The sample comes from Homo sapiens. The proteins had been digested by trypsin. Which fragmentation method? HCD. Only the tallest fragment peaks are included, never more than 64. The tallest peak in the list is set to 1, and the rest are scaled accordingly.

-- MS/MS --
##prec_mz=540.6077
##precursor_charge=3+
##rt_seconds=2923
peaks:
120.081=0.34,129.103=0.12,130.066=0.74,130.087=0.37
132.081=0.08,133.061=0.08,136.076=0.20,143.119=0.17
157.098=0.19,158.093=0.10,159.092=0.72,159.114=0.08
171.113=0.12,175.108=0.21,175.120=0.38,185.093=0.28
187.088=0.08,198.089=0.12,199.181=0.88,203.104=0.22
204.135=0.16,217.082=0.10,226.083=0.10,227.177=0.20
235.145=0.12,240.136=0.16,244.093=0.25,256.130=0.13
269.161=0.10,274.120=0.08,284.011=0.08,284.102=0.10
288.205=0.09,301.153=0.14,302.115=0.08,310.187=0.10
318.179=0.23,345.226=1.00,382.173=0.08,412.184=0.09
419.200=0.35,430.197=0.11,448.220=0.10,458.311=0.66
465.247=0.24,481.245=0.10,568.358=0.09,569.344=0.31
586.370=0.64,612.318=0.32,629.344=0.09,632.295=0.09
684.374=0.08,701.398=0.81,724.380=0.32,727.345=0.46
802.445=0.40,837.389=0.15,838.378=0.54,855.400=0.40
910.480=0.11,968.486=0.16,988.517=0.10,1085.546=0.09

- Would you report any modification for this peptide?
  No, none to report.

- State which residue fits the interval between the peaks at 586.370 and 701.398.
  A residue mass of 115.027, that of aspartate (D), matches the observed gap of 115.028.

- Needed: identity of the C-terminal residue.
  Residue: arginine (R).

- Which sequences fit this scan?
  TTAGSVDWTDQLGLR
Reliability: firm

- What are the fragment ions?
  143.119 = internal-LG-CO | 158.093 = y1-NH3 | 159.092 = imm W | 171.113 = internal-LG | 175.108 = a2 | 175.120 = y1 | 185.093 = b2-H2O | 203.104 = b2 | 217.082 = internal-TD | 244.093 = internal-DQ | 256.130 = b3-H2O | 274.120 = internal-DW-CO | 288.205 = y2 | 302.115 = internal-DW | 345.226 = y3 | 458.311 = y4 | 569.344 = y5-NH3 | 586.370 = y5 | 632.295 = b7 | 684.374 = y6-NH3 | 701.398 = y6 | 802.445 = y7 | 988.517 = y8 | 1085.546 = y9-H2O